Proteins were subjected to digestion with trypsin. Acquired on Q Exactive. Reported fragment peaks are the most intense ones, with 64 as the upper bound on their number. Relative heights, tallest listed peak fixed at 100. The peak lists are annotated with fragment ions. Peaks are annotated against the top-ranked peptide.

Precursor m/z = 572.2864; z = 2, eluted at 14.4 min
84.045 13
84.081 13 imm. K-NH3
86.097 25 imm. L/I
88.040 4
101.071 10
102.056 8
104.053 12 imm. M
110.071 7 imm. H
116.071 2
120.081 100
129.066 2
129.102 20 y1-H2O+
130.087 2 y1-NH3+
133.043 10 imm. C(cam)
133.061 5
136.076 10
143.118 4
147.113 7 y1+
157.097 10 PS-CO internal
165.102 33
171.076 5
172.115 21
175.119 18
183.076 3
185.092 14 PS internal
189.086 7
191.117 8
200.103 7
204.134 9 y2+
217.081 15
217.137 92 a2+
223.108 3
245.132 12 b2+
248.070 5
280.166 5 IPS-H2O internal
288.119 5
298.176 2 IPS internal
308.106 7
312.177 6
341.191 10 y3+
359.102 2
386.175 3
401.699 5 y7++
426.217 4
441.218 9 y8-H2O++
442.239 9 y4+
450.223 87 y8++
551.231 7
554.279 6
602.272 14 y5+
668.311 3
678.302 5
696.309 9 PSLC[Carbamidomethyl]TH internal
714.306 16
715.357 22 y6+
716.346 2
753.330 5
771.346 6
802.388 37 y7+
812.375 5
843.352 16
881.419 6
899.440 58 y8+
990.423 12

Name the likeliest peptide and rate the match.
MIPSLC[Carbamidomethyl]THGK (very strong)